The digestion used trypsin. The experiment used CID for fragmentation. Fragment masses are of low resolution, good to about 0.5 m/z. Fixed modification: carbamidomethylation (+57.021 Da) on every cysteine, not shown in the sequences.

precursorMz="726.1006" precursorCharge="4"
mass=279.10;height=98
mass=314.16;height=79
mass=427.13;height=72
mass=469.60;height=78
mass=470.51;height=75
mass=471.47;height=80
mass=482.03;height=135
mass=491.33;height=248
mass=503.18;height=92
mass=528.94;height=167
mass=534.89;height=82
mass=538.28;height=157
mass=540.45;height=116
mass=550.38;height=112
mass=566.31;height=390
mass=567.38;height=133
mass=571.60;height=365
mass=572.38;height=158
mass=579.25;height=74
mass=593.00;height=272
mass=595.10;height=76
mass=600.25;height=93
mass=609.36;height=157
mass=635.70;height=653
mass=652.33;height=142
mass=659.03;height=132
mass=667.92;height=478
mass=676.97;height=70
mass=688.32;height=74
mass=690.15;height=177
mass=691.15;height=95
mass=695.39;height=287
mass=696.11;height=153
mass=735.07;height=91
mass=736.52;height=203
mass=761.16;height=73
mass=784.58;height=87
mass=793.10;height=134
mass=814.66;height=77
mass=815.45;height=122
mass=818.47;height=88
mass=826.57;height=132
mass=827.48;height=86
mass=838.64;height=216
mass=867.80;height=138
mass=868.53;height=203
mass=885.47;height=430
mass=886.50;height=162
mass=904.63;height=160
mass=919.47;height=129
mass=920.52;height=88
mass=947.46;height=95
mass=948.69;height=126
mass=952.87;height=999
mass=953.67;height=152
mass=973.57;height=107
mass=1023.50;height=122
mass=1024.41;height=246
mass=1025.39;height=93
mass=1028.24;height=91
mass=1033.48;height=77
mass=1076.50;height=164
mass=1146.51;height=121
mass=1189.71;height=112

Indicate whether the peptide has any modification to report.
Yes, it has oxidation on M6.

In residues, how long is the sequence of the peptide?
24 residues in total.

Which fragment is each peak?
667.92 b11(2+)
566.31 y14(3+)
571.60 b14(3+)
838.64 b21(3+)
736.52 b12(2+)
1076.50 y9
904.63 b15-H2O(2+)
793.10 b13(2+)
1189.71 y10
279.10 b4(2+)
947.46 y8
503.18 b8(2+)
818.47 y7
1033.48 b17-H2O(2+)
688.32 y6-NH3

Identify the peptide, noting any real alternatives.
RREDSM[Oxidation]VDNSQHLQIEELMNALEK (0.99)